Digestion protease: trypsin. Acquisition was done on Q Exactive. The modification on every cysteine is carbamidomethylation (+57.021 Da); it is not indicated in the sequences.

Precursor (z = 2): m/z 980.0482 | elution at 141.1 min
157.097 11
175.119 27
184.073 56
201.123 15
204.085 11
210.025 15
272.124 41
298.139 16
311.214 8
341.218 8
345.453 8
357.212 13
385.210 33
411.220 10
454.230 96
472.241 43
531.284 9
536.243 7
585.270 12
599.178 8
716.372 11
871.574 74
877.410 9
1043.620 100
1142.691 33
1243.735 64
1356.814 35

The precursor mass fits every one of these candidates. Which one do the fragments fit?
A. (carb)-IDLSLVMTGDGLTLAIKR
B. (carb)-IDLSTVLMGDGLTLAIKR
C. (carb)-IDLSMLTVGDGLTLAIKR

C, which is (carb)-IDLSMLTVGDGLTLAIKR. A count of matched b and y ions gives 7 for A, 7 for B and 11 for C.

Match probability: 0.90
Annotated peaks: 157.097 (b1); 175.119 (y1); 201.123 (internal LS); 272.124 (b2); 357.212 (a3); 385.210 (b3); 454.230 (b4-H2O); 472.241 (b4); 585.270 (b5-H2O); 716.372 (b6); 871.574 (y8); 1043.620 (y10); 1142.691 (y11); 1243.735 (y12); 1356.814 (y13)